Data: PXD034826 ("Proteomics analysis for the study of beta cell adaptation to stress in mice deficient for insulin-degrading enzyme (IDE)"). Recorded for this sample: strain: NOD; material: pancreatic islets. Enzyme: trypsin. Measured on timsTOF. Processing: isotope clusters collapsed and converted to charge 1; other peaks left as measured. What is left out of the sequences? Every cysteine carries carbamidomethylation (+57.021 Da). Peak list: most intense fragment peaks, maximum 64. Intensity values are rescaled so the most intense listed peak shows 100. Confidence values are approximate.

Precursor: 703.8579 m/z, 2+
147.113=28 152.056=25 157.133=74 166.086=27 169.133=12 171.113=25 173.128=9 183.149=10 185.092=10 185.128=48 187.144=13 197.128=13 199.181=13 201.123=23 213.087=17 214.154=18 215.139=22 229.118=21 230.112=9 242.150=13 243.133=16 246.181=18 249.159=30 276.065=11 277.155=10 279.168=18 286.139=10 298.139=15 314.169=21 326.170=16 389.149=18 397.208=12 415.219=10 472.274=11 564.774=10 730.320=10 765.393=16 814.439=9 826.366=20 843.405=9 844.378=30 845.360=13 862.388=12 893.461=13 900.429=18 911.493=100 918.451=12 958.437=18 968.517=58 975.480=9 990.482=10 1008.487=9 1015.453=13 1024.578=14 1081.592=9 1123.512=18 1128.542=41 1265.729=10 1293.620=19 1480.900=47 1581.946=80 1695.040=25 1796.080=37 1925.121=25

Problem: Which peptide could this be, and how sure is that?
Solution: IGLDDEEKLDLF - near certain, 99%

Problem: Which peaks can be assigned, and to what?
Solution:
* 166.086 = y1
* 171.113 = b2
* 279.168 = y2
* 564.774 = b10^2
* 893.461 = y7
* 900.429 = b8
* 990.482 = y8-H2O
* 1008.487 = y8
* 1123.512 = y9
* 1128.542 = b10
* 1293.620 = y11

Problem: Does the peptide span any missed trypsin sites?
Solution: It contains 1, located after K8.

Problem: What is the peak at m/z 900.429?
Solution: m/z 900.429, ion b8, the first 8 residues (IGLDDEEK), charge 1+.

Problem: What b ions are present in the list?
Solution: b2, b8 and b10.